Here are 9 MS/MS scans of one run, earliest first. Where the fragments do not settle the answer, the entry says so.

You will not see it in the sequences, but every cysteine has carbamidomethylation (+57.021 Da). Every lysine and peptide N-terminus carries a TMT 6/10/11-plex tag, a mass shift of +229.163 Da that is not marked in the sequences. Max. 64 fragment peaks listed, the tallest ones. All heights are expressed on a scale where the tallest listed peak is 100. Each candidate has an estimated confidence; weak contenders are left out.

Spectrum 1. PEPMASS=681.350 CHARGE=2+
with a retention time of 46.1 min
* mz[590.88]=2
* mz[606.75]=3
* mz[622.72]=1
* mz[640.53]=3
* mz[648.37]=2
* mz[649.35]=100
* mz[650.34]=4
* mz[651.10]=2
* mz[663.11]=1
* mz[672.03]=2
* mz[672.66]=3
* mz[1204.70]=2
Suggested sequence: NCM[+15.9949]ATYK
How sure: 0.90
Share of listed intensity explained: 2%; Cleavages seen: 1 of 6
Fragment matches:
y3: 640.53

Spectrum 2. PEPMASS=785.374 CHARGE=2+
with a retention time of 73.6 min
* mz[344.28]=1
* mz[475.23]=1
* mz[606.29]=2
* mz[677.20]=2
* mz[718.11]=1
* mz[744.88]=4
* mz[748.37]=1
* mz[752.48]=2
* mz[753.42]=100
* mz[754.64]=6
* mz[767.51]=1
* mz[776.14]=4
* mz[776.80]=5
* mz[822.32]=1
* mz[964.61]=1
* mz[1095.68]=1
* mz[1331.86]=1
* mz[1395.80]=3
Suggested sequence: NMMAASAM[+15.9949]LNDR
How sure: 0.90
Share of listed intensity explained: 9%; Cleavages seen: 5 of 11
Fragment matches:
b1: 344.28
b2: 475.23
b3: 606.29
b5: 748.37
b11: 1395.80
parent-H2O++: 776.14

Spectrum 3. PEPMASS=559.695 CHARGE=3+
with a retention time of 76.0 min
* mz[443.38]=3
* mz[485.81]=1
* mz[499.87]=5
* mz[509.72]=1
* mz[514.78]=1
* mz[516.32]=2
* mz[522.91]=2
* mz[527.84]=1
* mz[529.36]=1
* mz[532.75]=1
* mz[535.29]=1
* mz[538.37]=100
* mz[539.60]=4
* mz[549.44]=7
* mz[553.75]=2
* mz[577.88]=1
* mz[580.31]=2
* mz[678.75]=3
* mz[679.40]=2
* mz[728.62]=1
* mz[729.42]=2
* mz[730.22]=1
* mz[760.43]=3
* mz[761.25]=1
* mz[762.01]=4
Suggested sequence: KGLQLVGM[+15.9949]K
How sure: 0.90
Share of listed intensity explained: 11%; Cleavages seen: 3 of 8
Fragment matches:
y3: 580.31
b4++: 443.38
b5++: 499.87
b6++: 549.44

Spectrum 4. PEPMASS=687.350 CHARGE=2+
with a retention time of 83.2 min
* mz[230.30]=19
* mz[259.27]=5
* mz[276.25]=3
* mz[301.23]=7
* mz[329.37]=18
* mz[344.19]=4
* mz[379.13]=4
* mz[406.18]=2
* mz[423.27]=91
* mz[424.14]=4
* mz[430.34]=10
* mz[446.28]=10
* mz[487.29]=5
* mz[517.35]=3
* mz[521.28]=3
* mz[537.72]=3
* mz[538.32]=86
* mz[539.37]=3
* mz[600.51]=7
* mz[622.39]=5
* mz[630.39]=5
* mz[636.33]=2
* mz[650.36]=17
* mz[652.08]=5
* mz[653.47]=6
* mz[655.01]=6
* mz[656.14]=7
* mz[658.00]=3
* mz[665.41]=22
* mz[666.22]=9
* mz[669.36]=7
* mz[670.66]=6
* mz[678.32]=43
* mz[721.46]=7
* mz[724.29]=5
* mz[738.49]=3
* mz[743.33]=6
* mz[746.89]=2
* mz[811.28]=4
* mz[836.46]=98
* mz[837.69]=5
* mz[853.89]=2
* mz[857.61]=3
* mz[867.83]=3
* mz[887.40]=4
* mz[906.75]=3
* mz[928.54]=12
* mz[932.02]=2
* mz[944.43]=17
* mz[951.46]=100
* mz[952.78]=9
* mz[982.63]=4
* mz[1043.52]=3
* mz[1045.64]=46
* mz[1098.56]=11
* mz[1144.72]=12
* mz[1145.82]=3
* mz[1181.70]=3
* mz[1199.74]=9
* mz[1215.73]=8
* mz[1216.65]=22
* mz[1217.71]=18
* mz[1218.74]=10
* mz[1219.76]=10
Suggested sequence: VTGYADDFTR
How sure: 0.99
Share of listed intensity explained: 70%; Cleavages seen: 9 of 9
Fragment matches:
y2: 276.25
y3: 423.27
y4: 538.32
y5: 653.47
y6: 724.29
y7: 887.40
y8: 944.43
y9: 1045.64
b1: 329.37
b2: 430.34
b3: 487.29
b4: 650.36
b5: 721.46
b6: 836.46
b7: 951.46
b8: 1098.56
b9: 1199.74
y2-NH3: 259.27
y3-NH3: 406.18
y4-NH3: 521.28
y5-NH3: 636.33
b9-H2O: 1181.70
a1: 301.23
a4: 622.39
parent-H2O++: 678.32
y3 13C: 424.14
y4 13C: 539.37

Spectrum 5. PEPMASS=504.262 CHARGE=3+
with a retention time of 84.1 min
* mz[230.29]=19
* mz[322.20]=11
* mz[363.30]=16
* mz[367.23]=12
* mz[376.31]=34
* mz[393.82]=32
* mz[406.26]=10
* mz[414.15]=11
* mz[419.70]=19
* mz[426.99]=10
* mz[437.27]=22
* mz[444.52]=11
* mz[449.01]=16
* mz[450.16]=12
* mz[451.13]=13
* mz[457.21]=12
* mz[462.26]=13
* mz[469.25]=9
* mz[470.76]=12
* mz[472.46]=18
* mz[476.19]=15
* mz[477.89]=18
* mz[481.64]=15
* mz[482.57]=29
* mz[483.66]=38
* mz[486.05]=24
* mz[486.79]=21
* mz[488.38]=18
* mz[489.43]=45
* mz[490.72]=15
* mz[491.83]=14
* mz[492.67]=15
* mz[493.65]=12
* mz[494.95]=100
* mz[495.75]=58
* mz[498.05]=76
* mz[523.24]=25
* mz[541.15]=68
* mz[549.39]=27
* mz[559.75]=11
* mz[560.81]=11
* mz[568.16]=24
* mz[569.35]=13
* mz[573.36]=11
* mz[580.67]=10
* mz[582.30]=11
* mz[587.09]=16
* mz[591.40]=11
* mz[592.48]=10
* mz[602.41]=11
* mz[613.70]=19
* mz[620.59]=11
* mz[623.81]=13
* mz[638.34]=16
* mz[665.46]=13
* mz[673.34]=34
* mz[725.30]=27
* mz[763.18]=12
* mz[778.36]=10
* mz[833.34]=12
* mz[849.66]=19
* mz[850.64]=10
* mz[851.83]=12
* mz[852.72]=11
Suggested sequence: INSEISDFNSR
How sure: 0.99
Share of listed intensity explained: 26%; Cleavages seen: 6 of 10
Fragment matches:
y3: 376.31
y4: 523.24
y5: 638.34
y6: 725.30
y6++: 363.30
y7++: 419.70
b2: 457.21
b4: 673.34
b5++: 393.82
b6++: 437.27
b7++: 494.95

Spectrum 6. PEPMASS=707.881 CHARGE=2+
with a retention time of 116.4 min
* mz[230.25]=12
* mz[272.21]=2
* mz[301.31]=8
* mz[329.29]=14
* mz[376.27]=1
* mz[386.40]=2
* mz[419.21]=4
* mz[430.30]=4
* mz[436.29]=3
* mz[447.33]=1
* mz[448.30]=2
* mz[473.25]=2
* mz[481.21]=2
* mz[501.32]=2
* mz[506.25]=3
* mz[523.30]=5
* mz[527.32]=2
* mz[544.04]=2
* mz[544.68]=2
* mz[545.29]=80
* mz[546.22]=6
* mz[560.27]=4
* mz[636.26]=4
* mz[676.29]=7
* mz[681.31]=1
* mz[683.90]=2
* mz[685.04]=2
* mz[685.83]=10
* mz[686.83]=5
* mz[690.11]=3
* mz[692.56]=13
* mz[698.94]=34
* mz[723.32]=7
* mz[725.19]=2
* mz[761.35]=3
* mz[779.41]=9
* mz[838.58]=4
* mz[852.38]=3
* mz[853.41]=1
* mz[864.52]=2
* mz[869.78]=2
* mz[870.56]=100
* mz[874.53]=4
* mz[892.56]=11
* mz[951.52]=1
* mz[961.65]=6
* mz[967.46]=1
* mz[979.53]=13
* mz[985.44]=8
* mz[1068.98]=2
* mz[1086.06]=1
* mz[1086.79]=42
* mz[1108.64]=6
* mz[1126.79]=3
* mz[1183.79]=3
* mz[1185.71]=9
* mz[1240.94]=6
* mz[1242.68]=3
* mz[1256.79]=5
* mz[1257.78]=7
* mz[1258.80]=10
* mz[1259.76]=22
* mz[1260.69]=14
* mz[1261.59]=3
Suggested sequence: VTDFSLSFGGR
How sure: 0.99
Share of listed intensity explained: 71%; Cleavages seen: 9 of 10
Fragment matches:
y4: 436.29
y5: 523.30
y6: 636.26
y7: 723.32
y8: 870.56
y9: 985.44
y10: 1086.79
b1: 329.29
b2: 430.30
b3: 545.29
b4: 692.56
b5: 779.41
b6: 892.56
b7: 979.53
b8: 1126.79
b9: 1183.79
y3-NH3: 272.21
y4-NH3: 419.21
y5-NH3: 506.25
y8-H2O: 852.38
b5-H2O: 761.35
b6-H2O: 874.53
b7-H2O: 961.65
b8-H2O: 1108.64
a1: 301.31
parent-H2O++: 698.94
b3 13C: 546.22

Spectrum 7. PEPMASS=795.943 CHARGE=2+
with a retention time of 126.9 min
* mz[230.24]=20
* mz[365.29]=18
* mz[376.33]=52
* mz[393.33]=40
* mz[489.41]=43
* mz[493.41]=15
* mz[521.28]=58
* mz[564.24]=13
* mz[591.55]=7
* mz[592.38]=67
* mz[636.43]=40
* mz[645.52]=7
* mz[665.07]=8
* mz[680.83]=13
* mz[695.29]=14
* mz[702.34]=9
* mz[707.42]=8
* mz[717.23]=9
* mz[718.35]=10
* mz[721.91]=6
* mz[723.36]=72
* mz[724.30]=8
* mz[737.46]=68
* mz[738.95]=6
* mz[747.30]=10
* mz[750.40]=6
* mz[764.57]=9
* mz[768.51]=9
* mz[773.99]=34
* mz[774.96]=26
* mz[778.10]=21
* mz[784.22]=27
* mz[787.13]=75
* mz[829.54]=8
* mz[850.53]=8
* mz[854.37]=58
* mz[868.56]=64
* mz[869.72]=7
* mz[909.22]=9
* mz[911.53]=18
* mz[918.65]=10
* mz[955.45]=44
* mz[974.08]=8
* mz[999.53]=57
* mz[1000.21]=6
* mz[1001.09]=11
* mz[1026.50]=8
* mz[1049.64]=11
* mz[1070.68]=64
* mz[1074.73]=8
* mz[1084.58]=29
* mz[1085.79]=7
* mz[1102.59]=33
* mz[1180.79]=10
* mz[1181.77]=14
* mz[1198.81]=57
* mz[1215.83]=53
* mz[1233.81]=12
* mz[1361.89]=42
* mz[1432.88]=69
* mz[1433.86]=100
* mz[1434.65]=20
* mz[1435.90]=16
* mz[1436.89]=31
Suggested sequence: YQAMMTFLK
How sure: 0.99
Share of listed intensity explained: 58%; Cleavages seen: 8 of 8
Fragment matches:
y1: 376.33
y2: 489.41
y3: 636.43
y4: 737.46
y5: 868.56
y6: 999.53
y7: 1070.68
y8: 1198.81
b1: 393.33
b2: 521.28
b3: 592.38
b4: 723.36
b5: 854.37
b6: 955.45
b7: 1102.59
y5-H2O: 850.53
b7-H2O: 1084.58
a1: 365.29
a2: 493.41
a3: 564.24
parent-H2O++: 787.13
b4 13C: 724.30
y5 13C: 869.72

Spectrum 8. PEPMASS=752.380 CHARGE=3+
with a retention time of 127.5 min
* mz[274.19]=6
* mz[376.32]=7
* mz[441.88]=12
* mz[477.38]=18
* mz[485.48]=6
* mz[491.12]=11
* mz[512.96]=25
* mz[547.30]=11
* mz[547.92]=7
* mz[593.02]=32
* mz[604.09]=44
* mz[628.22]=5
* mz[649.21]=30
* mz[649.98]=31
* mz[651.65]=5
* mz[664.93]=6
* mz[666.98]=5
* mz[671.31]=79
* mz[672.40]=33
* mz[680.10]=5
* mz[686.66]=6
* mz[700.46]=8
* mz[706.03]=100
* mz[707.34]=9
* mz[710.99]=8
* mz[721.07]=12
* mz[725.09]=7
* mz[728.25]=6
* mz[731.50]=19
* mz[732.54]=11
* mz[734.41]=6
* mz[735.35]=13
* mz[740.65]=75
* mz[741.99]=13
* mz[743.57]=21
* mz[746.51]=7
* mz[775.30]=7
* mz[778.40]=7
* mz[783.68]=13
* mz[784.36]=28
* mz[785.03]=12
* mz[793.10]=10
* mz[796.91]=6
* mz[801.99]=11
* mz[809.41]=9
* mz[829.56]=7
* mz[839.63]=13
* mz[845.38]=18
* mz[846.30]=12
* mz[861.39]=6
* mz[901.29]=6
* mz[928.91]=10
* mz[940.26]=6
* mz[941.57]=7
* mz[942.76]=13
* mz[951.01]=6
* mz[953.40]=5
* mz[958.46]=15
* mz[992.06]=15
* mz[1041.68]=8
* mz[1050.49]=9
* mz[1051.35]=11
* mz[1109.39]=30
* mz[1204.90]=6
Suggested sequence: MFAGVM[+15.9949]AACLLSSPGNEVR
How sure: 0.60
Could also be: M[+15.9949]FAGVMAACLLSSPGNEVR, probability 0.30
Localization is not certain.
Fragment matches, assuming the first:
y2: 274.19
y6: 671.31
y8: 845.38
y9: 958.46
y12++: 651.65
b5: 735.35
b6++: 441.88
b7: 953.40
b7++: 477.38
b8++: 512.96
b9++: 593.02
b10++: 649.21
b11++: 706.03
b13++: 793.10
b12-H2O++: 740.65
a5: 707.34
parent-H2O+++: 746.51
y6 13C: 672.40
y8 13C: 846.30

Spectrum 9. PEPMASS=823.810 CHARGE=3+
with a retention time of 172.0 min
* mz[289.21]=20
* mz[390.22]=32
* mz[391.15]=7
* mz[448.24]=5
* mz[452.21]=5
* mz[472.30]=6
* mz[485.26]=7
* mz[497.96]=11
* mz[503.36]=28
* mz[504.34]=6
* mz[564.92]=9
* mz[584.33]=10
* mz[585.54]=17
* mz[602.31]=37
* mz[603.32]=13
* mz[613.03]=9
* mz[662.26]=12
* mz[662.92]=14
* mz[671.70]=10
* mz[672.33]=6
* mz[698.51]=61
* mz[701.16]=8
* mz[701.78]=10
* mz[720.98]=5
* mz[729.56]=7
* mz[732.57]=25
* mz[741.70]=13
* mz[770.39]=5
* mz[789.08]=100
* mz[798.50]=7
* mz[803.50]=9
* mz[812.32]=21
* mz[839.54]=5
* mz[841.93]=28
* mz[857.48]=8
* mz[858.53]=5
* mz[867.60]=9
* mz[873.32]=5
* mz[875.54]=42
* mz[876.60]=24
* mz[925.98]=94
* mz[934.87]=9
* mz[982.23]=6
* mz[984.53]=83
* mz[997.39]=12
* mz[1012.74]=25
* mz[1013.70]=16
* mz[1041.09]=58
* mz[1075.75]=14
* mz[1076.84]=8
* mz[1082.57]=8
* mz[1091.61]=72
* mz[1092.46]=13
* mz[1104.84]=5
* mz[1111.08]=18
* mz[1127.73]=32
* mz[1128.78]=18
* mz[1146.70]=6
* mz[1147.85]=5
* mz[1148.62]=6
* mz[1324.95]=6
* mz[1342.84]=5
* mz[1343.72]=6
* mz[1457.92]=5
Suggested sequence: ELLLQSVDPVASLSSVVLTGGR
How sure: 0.99
Share of listed intensity explained: 72%; Cleavages seen: 15 of 21
Fragment matches:
y3: 289.21
y4: 390.22
y5: 503.36
y6: 602.31
y9: 875.54
y11: 1075.75
y12: 1146.70
y14: 1342.84
y15: 1457.92
y15++: 729.56
b2: 472.30
b3: 585.54
b4: 698.51
b7: 1012.74
b8: 1127.73
b9++: 613.03
b12++: 741.70
b14++: 841.93
b16++: 934.87
b17++: 984.53
b18++: 1041.09
b19++: 1091.61
y5-H2O: 485.26
y6-H2O: 584.33
y9-H2O: 857.48
b12-H2O++: 732.57
b13-H2O++: 789.08
y4 13C: 391.15
y5 13C: 504.34
y6 13C: 603.32
y9 13C: 876.60
b7 13C: 1013.70
y11 13C: 1076.84
b8 13C: 1128.78
y12 13C: 1147.85

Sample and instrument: The sample was prepared from Paratrimastix pyriformis. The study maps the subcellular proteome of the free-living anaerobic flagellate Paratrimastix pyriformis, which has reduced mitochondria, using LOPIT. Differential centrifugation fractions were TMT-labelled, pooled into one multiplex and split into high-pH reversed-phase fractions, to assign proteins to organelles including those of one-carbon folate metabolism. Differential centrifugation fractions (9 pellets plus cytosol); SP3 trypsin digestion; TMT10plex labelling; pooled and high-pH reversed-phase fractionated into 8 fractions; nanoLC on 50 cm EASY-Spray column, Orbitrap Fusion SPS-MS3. Recorded for this sample: material: cells; tmt channels: differential centrifugation subcellular fractions (LOPIT). Digestion of the proteins employed trypsin. Instrument = Orbitrap Fusion; fragmentation = CID. Expect fragment mass errors of up to 0.5 m/z.